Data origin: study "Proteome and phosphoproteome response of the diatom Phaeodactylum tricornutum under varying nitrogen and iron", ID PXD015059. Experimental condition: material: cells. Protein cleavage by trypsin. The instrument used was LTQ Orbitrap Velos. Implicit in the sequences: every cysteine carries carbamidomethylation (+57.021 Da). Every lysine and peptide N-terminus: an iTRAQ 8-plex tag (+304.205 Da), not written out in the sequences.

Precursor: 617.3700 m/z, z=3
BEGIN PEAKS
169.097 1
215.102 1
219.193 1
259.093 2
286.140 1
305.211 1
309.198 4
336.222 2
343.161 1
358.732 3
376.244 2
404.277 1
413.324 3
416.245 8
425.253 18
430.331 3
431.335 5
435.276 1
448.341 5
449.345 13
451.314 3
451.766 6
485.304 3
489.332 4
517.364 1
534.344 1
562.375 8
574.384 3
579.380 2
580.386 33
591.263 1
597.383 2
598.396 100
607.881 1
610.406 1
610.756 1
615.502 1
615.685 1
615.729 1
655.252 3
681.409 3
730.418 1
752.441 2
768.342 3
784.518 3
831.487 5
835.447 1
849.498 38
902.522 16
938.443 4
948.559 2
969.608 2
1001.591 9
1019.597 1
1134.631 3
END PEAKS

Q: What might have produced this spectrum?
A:
#1 ALQVDAVPAFVLFR: 0.99

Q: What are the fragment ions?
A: 286.140 (internal-VDA) | 305.211 (whole tag) | 343.161 (internal-QVD) | 376.244 (b1) | 425.253 (y7^2+) | 435.276 (y3) | 489.332 (b2) | 534.344 (y4) | 681.409 (y5) | 752.441 (y6) | 831.487 (b5) | 849.498 (y7) | 902.522 (b6) | 948.559 (y8) | 1001.591 (b7) | 1019.597 (y9) | 1134.631 (y10)

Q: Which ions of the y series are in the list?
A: y3, y4, y5, y6, y7, y8, y9 and y10.

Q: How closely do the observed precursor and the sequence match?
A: The calculated value is m/z 617.3662, and the resulting error is +6.1 ppm.